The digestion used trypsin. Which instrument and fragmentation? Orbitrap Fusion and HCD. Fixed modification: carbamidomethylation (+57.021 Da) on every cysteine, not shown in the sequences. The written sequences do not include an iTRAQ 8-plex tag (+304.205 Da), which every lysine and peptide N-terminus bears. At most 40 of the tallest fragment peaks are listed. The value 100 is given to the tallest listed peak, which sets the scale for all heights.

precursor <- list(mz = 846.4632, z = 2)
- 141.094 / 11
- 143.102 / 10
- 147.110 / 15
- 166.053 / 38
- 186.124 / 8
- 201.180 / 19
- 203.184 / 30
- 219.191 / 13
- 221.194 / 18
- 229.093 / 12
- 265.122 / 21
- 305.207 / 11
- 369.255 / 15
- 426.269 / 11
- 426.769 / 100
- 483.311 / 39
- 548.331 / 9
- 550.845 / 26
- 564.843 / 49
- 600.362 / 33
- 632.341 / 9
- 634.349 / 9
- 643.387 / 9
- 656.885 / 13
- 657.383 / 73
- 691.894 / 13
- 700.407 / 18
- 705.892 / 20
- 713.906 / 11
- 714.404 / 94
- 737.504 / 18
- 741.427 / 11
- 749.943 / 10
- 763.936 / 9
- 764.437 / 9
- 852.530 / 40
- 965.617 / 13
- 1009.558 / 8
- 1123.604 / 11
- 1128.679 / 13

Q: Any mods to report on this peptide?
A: Yes. Present: oxidation on M9.

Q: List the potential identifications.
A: KDLYANNVM[+15.9949], 0.99

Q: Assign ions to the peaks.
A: 166.05 (y1+); 229.09 (internal NN); 265.12 (y2+); 564.84 (b4++); 600.36 (b5++); 657.38 (b6++); 705.89 (b7-NH3++); 714.40 (b7++); 737.50 (b1+); 763.94 (b8++); 764.44 (b8++ isotope); 852.53 (b2+); 965.62 (b3+); 1128.68 (b4+)

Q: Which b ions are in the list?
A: b1, b2, b3, b4, b5, b6, b7 and b8.

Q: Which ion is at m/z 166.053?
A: m/z 166.053 corresponds to y1+, i.e. the last residue (M), charge 1+.

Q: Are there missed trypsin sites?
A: No cut occurred after K1, so the count is 1.